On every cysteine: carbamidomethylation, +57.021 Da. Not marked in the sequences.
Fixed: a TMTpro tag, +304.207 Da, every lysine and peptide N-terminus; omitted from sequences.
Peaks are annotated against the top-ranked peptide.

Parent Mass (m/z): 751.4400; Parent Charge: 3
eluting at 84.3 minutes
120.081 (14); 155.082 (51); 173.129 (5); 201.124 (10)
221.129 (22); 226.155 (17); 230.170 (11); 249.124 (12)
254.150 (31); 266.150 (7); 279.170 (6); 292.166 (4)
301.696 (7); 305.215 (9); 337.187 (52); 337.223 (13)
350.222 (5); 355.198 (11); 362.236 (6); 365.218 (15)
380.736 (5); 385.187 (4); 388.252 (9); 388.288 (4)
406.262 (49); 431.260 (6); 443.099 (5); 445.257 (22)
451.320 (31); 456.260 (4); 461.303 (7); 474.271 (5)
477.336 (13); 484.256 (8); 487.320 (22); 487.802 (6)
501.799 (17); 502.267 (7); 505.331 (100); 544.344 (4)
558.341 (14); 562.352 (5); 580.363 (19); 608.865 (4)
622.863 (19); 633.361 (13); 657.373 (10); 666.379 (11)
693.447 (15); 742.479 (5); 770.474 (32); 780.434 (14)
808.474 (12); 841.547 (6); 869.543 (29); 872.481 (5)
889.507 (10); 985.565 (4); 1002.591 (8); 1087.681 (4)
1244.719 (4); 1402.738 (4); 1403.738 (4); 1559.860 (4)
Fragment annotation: 451.320 -> y1 | 580.363 -> y2 | 693.447 -> y3 | 808.474 -> y4 | 380.736 -> b4 2+ | 889.507 -> b5 | 445.257 -> b5 2+ | 1002.591 -> b6 | 501.799 -> b6 2+ | 558.341 -> b7 2+ | 1244.719 -> b8 | 622.863 -> b8 2+ | 666.379 -> b9 2+ | 1559.860 -> b11 | 780.434 -> b11 2+ | 562.352 -> y2-H2O | 872.481 -> b5-NH3 | 985.565 -> b6-NH3 | 657.373 -> b9-H2O 2+ | 305.215 -> whole tag
Putative IDs:
1. RAVEELLESLDLEK, probability 0.99
PTMs: only the fixed ones
Formula: C87[13C]14H172N20[15N]4O32
Mass error: +2.7 ppm
Matched intensity: 27%
Cleavages seen: 10 of 13
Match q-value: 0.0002
Neutral mass: 2251.298 Da

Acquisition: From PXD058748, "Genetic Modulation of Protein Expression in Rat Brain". Sample species: Rattus norvegicus. The sample: material: whole brain. Digestion enzyme: trypsin. Measured on Orbitrap Fusion (HCD).